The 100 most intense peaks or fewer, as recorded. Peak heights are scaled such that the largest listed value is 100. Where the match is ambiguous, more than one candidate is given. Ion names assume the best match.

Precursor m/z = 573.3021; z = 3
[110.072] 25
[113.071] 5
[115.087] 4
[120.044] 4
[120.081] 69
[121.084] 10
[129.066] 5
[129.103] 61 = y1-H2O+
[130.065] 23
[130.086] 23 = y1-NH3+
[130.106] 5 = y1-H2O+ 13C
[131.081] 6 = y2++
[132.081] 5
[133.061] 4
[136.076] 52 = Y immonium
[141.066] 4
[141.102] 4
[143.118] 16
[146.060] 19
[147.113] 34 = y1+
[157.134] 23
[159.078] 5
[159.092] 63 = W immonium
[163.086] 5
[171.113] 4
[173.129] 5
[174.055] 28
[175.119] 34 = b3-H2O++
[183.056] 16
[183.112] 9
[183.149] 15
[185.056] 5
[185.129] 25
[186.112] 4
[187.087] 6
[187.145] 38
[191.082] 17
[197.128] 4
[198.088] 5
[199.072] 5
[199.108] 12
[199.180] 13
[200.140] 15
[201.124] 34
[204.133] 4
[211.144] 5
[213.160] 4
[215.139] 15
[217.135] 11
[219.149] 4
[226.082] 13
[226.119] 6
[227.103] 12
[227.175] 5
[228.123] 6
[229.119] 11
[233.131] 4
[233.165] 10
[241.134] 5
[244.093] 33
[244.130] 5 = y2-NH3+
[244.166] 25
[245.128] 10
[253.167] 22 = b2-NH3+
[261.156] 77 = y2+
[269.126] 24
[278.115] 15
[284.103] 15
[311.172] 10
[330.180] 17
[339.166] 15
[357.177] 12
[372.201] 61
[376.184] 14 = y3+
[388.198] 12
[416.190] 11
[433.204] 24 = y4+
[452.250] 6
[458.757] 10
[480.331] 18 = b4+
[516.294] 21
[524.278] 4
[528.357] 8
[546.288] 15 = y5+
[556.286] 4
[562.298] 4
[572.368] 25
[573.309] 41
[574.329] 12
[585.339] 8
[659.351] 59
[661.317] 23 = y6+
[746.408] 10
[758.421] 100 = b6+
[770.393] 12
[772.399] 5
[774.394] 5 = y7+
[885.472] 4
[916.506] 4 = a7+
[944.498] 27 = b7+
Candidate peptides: {"LRPIYDWLDIGN[Deamidated]NK": "very high, 98%"}
Elemental formula: C79H120N20O23
Monoisotopic mass: 1716.8835 Da
Mass error: +0.6 ppm
Cleavages seen: 9 of 13
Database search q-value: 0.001

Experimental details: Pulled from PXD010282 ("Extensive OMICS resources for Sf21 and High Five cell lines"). The study's record names Spodoptera frugiperda and Trichoplusia ni. The sample: strain: Sf21; material: cells; extract: tryptic peptides, high pH reversed-phase prefractionated; method: MaxQuant Andromeda peak list, HCD FTMS. The proteins were cleaved with trypsin. The peak lists were processed by MaxQuant, which moves fragments of known charge to their 1+ m/z.